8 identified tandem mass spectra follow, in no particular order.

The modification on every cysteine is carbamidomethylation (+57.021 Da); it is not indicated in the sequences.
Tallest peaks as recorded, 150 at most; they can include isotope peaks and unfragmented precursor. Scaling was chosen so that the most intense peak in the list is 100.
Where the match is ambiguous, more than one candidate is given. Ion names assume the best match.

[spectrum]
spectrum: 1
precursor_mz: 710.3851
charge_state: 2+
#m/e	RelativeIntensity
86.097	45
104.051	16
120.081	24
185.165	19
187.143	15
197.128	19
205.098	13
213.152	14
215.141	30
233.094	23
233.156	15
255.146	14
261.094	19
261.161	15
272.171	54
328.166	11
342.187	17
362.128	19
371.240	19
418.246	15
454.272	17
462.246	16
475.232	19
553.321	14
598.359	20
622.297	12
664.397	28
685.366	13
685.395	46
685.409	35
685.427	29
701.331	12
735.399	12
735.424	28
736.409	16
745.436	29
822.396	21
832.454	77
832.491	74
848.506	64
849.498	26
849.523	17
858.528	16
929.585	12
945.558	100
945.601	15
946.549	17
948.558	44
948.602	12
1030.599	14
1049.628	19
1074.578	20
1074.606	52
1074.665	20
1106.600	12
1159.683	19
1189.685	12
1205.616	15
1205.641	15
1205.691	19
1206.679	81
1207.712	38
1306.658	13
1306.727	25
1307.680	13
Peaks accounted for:
272.171 → y2
371.240 → y3
598.359 → y5
685.395 → y6
832.454 → y7
945.558 → y8
1074.606 → y9
1205.641 → y10
1306.658 → y11
215.141 → b2
822.396 → b7
255.146 → y2-NH3
197.128 → b2-H2O
328.166 → b3-H2O
187.143 → a2
86.097 → imm(L/I)
104.051 → imm(M)
120.081 → imm(F)
What it could be:
- ITMELFSNIVPR - near certain
Modifications: none | Formula: C64H106N16O18S | Backbone bonds with an ion: 9 of 11 | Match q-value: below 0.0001 | From protein: E3 SUMO-protein ligase RanBP2 (RANBP2, P49792)

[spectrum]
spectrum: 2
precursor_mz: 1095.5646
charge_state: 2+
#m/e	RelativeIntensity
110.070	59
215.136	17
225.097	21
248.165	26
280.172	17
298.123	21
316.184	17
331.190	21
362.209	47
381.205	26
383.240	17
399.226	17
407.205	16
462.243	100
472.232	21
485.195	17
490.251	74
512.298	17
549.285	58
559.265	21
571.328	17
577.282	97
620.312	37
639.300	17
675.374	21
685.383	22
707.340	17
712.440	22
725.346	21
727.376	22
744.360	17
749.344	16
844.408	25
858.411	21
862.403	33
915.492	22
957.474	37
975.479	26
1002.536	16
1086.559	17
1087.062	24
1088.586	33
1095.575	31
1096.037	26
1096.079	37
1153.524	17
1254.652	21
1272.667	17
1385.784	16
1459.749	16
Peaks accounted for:
248.165 → y2
362.209 → y3
490.251 → b5
577.282 → b6
862.403 → b9
975.479 → b10
1088.586 → b11
472.232 → b5-H2O
559.265 → b6-H2O
844.408 → b9-H2O
957.474 → b10-H2O
1272.667 → b13-H2O
1385.784 → b14-H2O
549.285 → a6
1086.559 → p-H2O^2
1095.575 → p^2
399.226 → int PSTL
110.070 → imm(H)
1087.062 → p-H2O^2 13C
1096.079 → p^2 13C
What it could be:
- [Gln->pyro-Glu]-QLGAHSPSTLLTTLMFFNTK - very likely
Modifications: cyclisation to pyroglutamate on the N-terminus | Formula: C100H156N24O29S | Backbone bonds with an ion: 7 of 19 | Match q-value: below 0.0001 | From protein: Transcriptional regulator QRICH1 (QRICH1, Q2TAL8)

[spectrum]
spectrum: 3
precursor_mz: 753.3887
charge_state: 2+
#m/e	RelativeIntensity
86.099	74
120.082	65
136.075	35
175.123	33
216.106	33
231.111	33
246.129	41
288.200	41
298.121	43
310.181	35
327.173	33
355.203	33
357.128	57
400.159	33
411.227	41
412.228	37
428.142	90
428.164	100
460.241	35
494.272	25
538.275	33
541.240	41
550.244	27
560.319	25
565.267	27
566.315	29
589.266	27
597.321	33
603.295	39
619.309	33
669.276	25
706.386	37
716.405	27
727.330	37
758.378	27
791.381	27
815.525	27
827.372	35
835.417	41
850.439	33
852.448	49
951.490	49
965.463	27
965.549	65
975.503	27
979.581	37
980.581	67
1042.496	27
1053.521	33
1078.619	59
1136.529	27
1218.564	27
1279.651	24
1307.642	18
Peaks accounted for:
310.181 → y2
852.448 → y7
965.549 → y8
1078.619 → y9
357.128 → b3
428.164 → b4
541.240 → b5
835.417 → y7-NH3
566.315 → y10-H2O^2
86.099 → imm(L/I)
136.075 → imm(Y)
What it could be:
- [Gln->pyro-Glu]-QMNAIIDTVINYK - very likely
Modifications: cyclisation to pyroglutamate on the N-terminus | Formula: C67H108N16O21S | Backbone bonds with an ion: 5 of 12 | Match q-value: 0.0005 | From protein: SWI/SNF-related matrix-associated actin-dependent regulator of chromatin subfamily A member 2 (SMARCA2, P51531)

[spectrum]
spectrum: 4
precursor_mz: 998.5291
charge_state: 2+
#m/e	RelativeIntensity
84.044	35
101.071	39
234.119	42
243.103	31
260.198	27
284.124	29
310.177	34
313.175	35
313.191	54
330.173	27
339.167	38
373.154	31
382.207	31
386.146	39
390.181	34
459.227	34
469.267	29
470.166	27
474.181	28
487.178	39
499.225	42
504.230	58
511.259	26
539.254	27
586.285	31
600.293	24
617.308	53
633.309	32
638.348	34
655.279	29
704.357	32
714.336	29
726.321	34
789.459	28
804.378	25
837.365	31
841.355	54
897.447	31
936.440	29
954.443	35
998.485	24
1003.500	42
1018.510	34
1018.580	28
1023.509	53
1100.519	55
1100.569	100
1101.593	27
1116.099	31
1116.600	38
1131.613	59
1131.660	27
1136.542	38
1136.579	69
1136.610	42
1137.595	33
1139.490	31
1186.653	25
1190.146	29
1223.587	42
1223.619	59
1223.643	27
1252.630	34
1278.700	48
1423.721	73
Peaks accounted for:
310.177 → y2
638.348 → y5
1136.579 → y9
1223.619 → y10
1423.721 → y12
313.191 → b3
511.259 → y8-H2O^2
84.044 → imm(Q-NH3)
101.071 → imm(Q)
What it could be:
- IAQLFSISPCQISQIYK - very likely
Modifications: only the fixed ones | Formula: C91H146N22O26S | Backbone bonds with an ion: 6 of 16 | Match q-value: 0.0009 | From protein: Alpha-globin transcription factor CP2 (TFCP2, Q12800)

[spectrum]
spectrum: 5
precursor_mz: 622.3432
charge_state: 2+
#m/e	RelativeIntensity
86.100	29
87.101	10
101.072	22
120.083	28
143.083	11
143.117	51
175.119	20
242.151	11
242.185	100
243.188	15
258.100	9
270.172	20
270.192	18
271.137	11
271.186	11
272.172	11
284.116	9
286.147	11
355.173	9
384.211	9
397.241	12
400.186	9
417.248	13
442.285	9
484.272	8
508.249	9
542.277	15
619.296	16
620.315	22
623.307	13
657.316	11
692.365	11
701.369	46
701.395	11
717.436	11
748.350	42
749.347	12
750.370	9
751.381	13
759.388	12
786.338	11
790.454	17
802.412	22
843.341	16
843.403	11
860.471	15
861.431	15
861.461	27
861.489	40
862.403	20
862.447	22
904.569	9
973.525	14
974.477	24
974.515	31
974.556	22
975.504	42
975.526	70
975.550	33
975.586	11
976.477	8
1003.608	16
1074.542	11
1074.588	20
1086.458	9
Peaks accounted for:
175.119 → y1
417.248 → y3
748.350 → y6
861.431 → y7
974.515 → y8
270.192 → b2
286.147 → y2-H2O
749.347 → y6 13C
What it could be:
- LRILSEDIER - very likely
Modifications: none | Formula: C53H94N16O18 | Backbone bonds with an ion: 5 of 9 | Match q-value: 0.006 | From protein: Kinesin-like protein KIF15 (KIF15, Q9NS87)

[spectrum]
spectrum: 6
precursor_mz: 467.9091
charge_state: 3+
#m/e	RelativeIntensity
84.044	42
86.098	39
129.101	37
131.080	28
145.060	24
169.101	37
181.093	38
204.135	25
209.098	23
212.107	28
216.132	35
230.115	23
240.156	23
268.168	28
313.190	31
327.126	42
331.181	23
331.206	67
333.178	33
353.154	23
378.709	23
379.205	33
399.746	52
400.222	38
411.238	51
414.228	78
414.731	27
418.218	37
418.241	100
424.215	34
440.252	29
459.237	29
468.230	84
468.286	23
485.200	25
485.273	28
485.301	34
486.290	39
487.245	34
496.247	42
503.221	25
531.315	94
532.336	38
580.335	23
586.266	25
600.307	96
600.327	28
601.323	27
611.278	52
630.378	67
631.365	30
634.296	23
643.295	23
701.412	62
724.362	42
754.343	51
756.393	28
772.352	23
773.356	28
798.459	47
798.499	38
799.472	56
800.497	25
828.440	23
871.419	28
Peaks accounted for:
531.315 → y5
630.378 → y6
701.412 → y7
798.459 → y8
399.746 → y8^2
772.352 → b8
871.419 → b9
216.132 → y2-H2O
313.190 → y3-H2O
400.222 → y4-H2O
485.200 → b5-H2O
754.343 → b8-H2O
131.080 → a2
268.168 → int PAV
468.286 → int PAVLS
84.044 → imm(Q-NH3)
86.098 → imm(L/I)
What it could be:
- GTDTQTPAVLSPSK - very likely
Modifications: none | Formula: C59H100N16O23 | Backbone bonds with an ion: 4 of 13 | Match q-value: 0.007 | From protein: 28S rRNA (cytosine(4447)-C(5))-methyltransferase (NOP2, P46087)

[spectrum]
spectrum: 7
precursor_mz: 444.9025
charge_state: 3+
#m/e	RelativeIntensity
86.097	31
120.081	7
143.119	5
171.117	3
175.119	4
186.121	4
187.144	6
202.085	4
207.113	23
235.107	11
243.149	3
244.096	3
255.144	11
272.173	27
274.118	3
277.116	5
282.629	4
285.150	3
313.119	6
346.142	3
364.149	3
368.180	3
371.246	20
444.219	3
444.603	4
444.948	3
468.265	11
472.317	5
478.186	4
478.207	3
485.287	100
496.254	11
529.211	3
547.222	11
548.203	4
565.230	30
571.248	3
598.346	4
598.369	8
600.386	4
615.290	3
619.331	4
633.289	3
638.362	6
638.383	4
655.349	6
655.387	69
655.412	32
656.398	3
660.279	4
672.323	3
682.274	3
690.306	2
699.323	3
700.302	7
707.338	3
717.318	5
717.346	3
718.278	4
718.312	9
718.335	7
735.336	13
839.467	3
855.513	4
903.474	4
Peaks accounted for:
175.119 → y1
272.173 → y2
371.246 → y3
186.121 → y3^2
485.287 → y4
243.149 → y4^2
598.369 → y5
655.387 → y6
855.513 → y8
235.107 → b2
364.149 → b3
478.186 → b4
565.230 → b5
735.336 → b7
255.144 → y2-NH3
468.265 → y4-NH3
638.362 → y6-NH3
346.142 → b3-H2O
547.222 → b5-H2O
548.203 → b5-NH3
717.318 → b7-H2O
718.312 → b7-NH3
207.113 → a2
707.338 → a7
202.085 → int NS
244.096 → int EN
86.097 → imm(L/I)
120.081 → imm(F)
What it could be:
- SFENSLGINVPR - near certain
Modifications: none | Formula: C58H93N17O19 | Backbone bonds with an ion: 10 of 11 | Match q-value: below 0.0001 | From protein: UTP--glucose-1-phosphate uridylyltransferase (UGP2, Q16851)

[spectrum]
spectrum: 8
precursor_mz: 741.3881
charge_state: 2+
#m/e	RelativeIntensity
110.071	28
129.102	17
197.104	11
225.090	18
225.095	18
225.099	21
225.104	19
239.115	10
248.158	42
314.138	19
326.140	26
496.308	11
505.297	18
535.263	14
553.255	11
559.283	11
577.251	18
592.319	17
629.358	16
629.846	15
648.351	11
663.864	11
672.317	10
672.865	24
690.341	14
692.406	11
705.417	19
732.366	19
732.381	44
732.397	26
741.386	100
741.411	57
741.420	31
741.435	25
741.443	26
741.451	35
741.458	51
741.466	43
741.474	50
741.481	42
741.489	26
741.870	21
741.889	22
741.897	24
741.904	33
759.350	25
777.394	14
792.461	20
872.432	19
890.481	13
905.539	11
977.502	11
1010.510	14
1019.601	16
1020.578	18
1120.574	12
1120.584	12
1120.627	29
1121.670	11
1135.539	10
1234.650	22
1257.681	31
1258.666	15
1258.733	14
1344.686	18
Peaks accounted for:
248.158 → y2
505.297 → y5
592.319 → y6
705.417 → y7
792.461 → y8
905.539 → y9
1120.627 → y11
1257.681 → y12
629.358 → y12^2
1344.686 → y13
672.865 → y13^2
225.099 → b2
577.251 → b5
690.341 → b6
977.502 → b9
1135.539 → b11
129.102 → y1-H2O
663.864 → y13-H2O^2
672.317 → b6-H2O
759.350 → b7-H2O
872.432 → b8-H2O
559.283 → b11-H2O^2
197.104 → a2
732.381 → p-H2O^2
239.115 → int HT
110.071 → imm(H)
What it could be:
- HSHTNLSISTGVTK - near certain
Modifications: none | Formula: C62H104N20O22 | Backbone bonds with an ion: 10 of 13 | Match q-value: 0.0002 | From protein: LINE-1 type transposase domain-containing protein 1 (L1TD1, Q5T7N2)

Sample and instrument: In terms of species, the sample is from Homo sapiens. Protease used: trypsin. Spectra were acquired on TripleTOF 5600.